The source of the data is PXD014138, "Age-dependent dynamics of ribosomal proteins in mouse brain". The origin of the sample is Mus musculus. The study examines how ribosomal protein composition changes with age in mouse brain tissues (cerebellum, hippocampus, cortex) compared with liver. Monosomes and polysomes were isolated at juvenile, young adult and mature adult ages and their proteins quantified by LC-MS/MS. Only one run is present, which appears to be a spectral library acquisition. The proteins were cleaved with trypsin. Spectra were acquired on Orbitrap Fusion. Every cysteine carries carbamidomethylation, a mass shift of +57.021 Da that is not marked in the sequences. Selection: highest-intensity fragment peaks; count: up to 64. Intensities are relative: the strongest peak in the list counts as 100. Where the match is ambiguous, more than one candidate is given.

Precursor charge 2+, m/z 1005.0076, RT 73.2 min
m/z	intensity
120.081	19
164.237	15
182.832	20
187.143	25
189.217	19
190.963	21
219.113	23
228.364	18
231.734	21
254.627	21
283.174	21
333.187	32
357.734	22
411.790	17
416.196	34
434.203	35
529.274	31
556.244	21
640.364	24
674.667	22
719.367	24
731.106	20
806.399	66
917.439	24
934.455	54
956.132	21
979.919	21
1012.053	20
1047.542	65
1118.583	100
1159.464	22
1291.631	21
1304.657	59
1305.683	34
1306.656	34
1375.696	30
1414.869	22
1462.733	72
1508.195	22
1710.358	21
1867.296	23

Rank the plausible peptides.
* AFNTISAWALQSGTLDASR - 99%

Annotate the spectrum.
* 120.081 = immonium F
* 219.113 = b2
* 333.187 = y3
* 416.196 = b4-H2O
* 434.203 = b4
* 529.274 = b5-H2O
* 719.367 = y7
* 806.399 = y8
* 917.439 = y9-NH3
* 934.455 = y9
* 1047.542 = y10
* 1118.583 = y11
* 1304.657 = y12
* 1375.696 = y13
* 1462.733 = y14